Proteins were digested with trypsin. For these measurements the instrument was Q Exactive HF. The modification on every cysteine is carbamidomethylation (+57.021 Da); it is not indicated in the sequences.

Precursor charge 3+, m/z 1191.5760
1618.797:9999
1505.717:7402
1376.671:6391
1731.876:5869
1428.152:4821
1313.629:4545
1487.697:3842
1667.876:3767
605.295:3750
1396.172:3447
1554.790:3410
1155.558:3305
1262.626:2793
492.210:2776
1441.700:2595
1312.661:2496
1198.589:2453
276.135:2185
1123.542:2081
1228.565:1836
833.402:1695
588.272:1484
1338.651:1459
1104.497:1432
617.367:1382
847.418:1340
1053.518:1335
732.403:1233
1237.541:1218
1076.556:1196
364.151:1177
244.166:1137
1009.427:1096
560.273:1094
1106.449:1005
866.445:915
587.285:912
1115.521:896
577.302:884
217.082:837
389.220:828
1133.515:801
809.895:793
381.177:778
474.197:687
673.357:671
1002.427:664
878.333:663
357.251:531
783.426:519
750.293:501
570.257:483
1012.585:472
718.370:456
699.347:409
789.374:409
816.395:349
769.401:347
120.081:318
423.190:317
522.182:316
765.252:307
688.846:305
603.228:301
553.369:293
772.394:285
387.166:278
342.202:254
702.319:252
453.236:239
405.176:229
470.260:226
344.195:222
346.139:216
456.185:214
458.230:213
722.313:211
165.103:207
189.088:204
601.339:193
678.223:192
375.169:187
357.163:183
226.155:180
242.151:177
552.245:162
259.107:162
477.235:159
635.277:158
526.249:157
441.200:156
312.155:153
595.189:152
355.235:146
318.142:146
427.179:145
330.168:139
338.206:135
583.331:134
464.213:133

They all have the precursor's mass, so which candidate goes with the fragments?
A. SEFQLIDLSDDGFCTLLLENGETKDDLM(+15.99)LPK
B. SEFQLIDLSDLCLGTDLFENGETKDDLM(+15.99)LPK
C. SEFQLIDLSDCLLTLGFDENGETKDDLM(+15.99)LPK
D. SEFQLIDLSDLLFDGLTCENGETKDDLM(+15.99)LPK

A; SEFQLIDLSDDGFCTLLLENGETKDDLM(+15.99)LPK. b and y ion matches: 23 for A, 17 for B, 17 for C and 17 for D.

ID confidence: high
Fragment matches: {"120.081": "imm F", "189.088": "a_2+", "217.082": "b_2+", "226.155": "y_2-H2O+", "242.151": "int(QL)", "244.166": "y_2+", "276.135": "int(FQ)", "342.202": "int(LID)", "346.139": "b_3-H2O+", "355.235": "int(QLI)", "357.251": "y_3+", "364.151": "b_3+", "375.169": "int(CTL)", "387.166": "int(EFQ-H2O)", "389.220": "int(FQL)", "405.176": "int(EFQ)", "464.213": "a_4+", "470.260": "int(QLID)", "474.197": "b_4-H2O+", "492.210": "b_4+", "553.369": "y_5-CH4SO+", "587.285": "b_5-H2O+", "588.272": "b_5-NH3+", "605.295": "b_5+", "617.367": "y_5+", "688.846": "y_12++", "718.370": "b_6+", "732.403": "y_6+", "783.426": "y_7-CH4SO+", "809.895": "y_14++", "833.402": "b_7+", "847.418": "y_7+", "866.445": "y_15++", "1053.518": "y_18++", "1076.556": "y_9+", "1155.558": "y_20++", "1262.626": "y_11+", "1376.671": "y_12+", "1396.172": "y_25-CH4SO++", "1428.152": "y_25++", "1487.697": "y_13-H2O+", "1505.717": "y_13+", "1554.790": "y_14-CH4SO+", "1618.797": "y_14+", "1667.876": "y_15-CH4SO+", "1731.876": "y_15+"}